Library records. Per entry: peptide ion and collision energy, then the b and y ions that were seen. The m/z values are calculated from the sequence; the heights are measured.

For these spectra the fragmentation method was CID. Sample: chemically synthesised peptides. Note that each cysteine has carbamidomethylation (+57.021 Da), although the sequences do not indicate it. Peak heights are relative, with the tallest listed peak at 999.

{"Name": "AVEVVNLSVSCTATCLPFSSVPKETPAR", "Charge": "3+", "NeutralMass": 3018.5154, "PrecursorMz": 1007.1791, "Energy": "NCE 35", "data": [[399.224, 50, "b4"], [399.727, 20, "y7(2+)"], [444.257, 20, "y4"], [449.261, 10, "y8(2+)"], [498.292, 50, "b5"], [536.293, 10, "y10(2+)"], [609.828, 20, "y11(2+)"], [612.335, 20, "b6"], [658.354, 150, "y12(2+)"], [714.896, 70, "y13(2+)"], [725.419, 130, "b7"], [794.911, 90, "y14(2+)"], [798.447, 140, "y7"], [812.451, 60, "b8"], [845.435, 150, "y15(2+)"], [880.954, 90, "y16(2+)"], [897.515, 20, "y8"], [911.520, 40, "b9"], [931.477, 120, "y17(2+)"], [984.547, 20, "y9"], [1055.009, 849, "y19(2+)"], [1071.579, 10, "y10"], [1104.543, 340, "y20(2+)"], [1148.059, 999, "y21(2+)"], [1204.601, 180, "y22(2+)"], [1218.648, 20, "y11"], [1261.623, 509, "y23(2+)"], [1311.157, 320, "y24(2+)"], [1315.700, 50, "y12"], [1330.667, 20, "b13"], [1339.164, 10, "b25(2+)"], [1360.691, 60, "y25(2+)"], [1425.212, 60, "y26(2+)"], [1704.829, 10, "b16"]]}

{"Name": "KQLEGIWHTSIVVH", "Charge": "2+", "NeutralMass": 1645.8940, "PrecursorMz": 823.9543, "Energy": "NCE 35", "data": [[255.145, 100, "y2"], [257.161, 20, "b2"], [354.214, 110, "y3"], [370.245, 20, "b3"], [428.240, 10, "b7(2+)"], [467.298, 20, "y4"], [496.769, 20, "b8(2+)"], [499.287, 80, "b4"], [547.293, 20, "b9(2+)"], [554.330, 80, "y5"], [556.309, 40, "b5"], [574.814, 20, "y10(2+)"], [590.809, 30, "b10(2+)"], [639.336, 50, "y11(2+)"], [647.351, 170, "b11(2+)"], [655.377, 150, "y6"], [669.393, 270, "b6"], [695.878, 120, "y12(2+)"], [696.885, 599, "b12(2+)"], [746.420, 999, "b13(2+)"], [759.907, 420, "y13(2+)"], [792.436, 699, "y7"]]}

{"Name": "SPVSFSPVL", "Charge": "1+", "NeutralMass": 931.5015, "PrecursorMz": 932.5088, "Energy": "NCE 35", "data": [[284.160, 60, "b3"], [328.223, 230, "y3"], [371.193, 80, "b4"], [415.255, 170, "y4"], [518.261, 240, "b5"], [562.324, 60, "y5"], [605.293, 909, "b6"], [649.356, 130, "y6"], [702.346, 100, "b7"], [748.424, 70, "y7"], [801.414, 999, "b8"], [845.477, 20, "y8"]]}

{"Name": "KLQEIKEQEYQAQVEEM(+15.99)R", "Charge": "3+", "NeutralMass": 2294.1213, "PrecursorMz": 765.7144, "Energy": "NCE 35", "data": [[242.186, 40, "b2"], [306.689, 10, "b5(2+)"], [322.154, 80, "y2"], [370.245, 50, "b3"], [404.187, 30, "y6(2+)"], [451.197, 90, "y3"], [499.287, 70, "b4"], [503.735, 20, "y8(2+)"], [563.809, 20, "b9(2+)"], [580.240, 300, "y4"], [585.266, 40, "y9(2+)"], [612.372, 280, "b5"], [645.340, 70, "b10(2+)"], [649.788, 30, "y10(2+)"], [679.308, 320, "y5"], [709.370, 230, "b11(2+)"], [713.817, 30, "y11(2+)"], [740.466, 100, "b6"], [744.888, 999, "b12(2+)"], [778.338, 10, "y12(2+)"], [807.367, 260, "y6"], [808.918, 190, "b13(2+)"], [842.386, 90, "y13(2+)"], [858.452, 190, "b14(2+)"], [869.509, 50, "b7"], [878.404, 509, "y7"], [898.928, 60, "y14(2+)"], [922.973, 150, "b15(2+)"], [963.449, 100, "y15(2+)"], [987.494, 220, "b16(2+)"], [997.568, 30, "b8"], [1006.462, 190, "y8"], [1027.478, 160, "y16(2+)"], [1061.012, 30, "b17(2+)"], [1084.020, 400, "y17(2+)"], [1126.610, 70, "b9"], [1169.526, 120, "y9"], [1289.674, 40, "b10"], [1298.568, 30, "y10"], [1417.732, 10, "b11"], [1488.769, 20, "b12"]]}